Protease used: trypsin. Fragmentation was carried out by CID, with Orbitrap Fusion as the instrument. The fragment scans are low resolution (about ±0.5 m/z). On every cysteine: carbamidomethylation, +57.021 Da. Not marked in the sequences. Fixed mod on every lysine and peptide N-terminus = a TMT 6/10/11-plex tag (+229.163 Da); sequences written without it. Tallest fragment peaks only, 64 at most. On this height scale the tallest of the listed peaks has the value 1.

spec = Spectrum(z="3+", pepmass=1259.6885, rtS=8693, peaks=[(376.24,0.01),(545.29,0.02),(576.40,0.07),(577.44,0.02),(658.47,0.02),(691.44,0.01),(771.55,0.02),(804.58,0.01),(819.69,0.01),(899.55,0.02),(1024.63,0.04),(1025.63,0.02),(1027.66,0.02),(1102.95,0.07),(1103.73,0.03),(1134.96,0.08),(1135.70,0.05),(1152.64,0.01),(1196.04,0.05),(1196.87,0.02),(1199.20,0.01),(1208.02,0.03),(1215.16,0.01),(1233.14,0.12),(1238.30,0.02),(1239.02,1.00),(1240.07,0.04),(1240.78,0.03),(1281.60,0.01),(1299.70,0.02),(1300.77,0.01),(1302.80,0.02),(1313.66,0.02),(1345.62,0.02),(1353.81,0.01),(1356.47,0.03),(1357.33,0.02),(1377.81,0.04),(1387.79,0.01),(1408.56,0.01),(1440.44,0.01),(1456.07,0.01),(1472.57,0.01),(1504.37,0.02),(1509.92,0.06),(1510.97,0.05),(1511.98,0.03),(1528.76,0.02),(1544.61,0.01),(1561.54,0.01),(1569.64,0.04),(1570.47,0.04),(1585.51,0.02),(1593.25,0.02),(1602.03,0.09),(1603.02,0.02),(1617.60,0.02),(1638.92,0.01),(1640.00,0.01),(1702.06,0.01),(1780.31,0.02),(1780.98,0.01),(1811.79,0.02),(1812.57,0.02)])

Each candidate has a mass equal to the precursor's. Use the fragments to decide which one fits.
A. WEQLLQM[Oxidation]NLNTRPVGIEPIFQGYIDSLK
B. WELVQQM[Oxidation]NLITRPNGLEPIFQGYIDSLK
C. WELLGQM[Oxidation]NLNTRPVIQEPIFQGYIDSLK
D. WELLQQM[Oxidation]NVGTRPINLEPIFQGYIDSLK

Best fit: D
Matched b and y ions by option: 16 for A, 19 for B, 19 for C and 21 for D.

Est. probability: 99%
Annotation: 576.40 [y3]; 577.44 [y3 isotope]; 658.47 [b3]; 771.55 [b4]; 1024.63 [y7]; 1025.63 [y7 isotope]; 1027.66 [b6]; 1135.70 [y8-NH3]; 1196.04 [y19++]; 1299.70 [y9]; 1300.77 [y9 isotope]; 1387.79 [b9]; 1509.92 [y11]; 1510.97 [y11 isotope]